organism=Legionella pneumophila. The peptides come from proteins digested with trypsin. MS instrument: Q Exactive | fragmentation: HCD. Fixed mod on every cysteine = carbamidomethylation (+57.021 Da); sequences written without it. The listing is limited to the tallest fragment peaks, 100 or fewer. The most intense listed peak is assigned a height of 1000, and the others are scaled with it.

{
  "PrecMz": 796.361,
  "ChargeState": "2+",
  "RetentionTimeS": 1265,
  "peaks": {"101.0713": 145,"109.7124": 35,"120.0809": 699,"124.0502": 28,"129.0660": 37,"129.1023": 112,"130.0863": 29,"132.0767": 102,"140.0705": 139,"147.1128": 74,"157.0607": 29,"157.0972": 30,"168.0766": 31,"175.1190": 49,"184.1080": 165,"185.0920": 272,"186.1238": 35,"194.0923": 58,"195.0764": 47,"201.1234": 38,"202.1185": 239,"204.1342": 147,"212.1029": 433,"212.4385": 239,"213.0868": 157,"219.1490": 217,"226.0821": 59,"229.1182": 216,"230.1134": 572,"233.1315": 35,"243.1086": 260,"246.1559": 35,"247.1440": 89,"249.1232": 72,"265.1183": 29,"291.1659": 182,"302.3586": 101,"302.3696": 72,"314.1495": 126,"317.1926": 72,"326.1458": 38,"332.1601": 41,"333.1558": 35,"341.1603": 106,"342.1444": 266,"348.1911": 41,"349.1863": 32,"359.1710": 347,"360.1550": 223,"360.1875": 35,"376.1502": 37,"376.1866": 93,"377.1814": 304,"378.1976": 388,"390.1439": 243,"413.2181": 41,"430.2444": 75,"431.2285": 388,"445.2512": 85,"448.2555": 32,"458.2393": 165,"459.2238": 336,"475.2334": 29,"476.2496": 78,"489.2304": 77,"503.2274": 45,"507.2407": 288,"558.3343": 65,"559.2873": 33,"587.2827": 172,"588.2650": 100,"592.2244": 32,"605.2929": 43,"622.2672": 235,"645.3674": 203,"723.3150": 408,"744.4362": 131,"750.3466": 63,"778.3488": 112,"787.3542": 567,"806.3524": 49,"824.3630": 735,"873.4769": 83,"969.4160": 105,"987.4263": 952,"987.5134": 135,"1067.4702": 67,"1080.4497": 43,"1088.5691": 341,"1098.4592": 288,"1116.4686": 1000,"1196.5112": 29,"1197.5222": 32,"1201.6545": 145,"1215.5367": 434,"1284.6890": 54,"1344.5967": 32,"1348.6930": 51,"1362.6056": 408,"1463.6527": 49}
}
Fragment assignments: y10 (1116.4686), y9 (987.4263), y8 (824.3630), imm. F (120.0809), b2 (230.1134), precursor-H2O++ (787.3542), y11 (1215.5367), b2-H2O (212.1029), y7 (723.3150), y12 (1362.6056), y4 (378.1976), b3-H2O (359.1710), b4-NH3 (459.2238), b3 (377.1814), y5 (507.2407), y10-H2O (1098.4592), a2 (202.1185), y6 (622.2672), b3-NH3 (360.1550), internal FV-CO (219.1490), internal VE (229.1182), y3 (291.1659), b5-H2O (587.2827), b4-H2O (458.2393), b2-NH3 (213.0868), y2 (204.1342), a1 (101.0713), y1-H2O (129.1023), y9-H2O (969.4160), b5-NH3 (588.2650), internal FVE (376.1866), internal FV (247.1440), b4 (476.2496), y5-H2O (489.2304), y1 (147.1128), internal TF (249.1232), b9-H2O (1067.4702), b6-H2O (750.3466), y8-H2O (806.3524), y13 (1463.6527), b5 (605.2929), internal TFV (348.1911), internal VE-CO (201.1234), y4-H2O (360.1875), y2-H2O (186.1238), a3 (349.1863), y11-H2O (1197.5222), y12-H2O (1344.5967), a4 (448.2555), internal YT (265.1183), b10-H2O (1196.5112), y1-NH3 (130.0863)
Top candidate: QTFVEYTTDESSGK
Reliability: firm, 99%
Close rivals: nothing close
Modified residues: none | Formula: C68H102N16O28 | Calculated monoisotopic mass: 1590.7049 Da | Explained intensity: 71% | From protein: Signal peptidase I (lepB-1, Q5ZUD3) | Neutral mass: 1590.707 Da | Order not fixed by the main ion series: none